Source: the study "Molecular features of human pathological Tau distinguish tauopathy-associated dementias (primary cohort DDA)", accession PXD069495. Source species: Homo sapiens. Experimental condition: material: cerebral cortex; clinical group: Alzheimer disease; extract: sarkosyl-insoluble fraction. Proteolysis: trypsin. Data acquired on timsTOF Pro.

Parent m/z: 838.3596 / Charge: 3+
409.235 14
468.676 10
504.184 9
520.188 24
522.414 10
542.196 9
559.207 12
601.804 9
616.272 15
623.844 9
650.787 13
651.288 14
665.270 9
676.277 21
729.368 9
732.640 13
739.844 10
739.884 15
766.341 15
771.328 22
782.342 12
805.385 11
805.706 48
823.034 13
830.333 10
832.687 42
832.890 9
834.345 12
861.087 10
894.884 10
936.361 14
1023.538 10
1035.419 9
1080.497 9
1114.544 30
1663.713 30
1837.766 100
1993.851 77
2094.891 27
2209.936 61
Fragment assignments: 1663.713 y15, 1837.766 y16 +C[+71.0371], 1993.851 y18 +GV, 2094.891 y19 +T, 2209.936 y20 +D, 520.188 b5, 676.277 b7 +GV
Rank 1: SDTDTGVC[+71.0371]SGTDEDPDDKNAPFR
Reliability: 0.60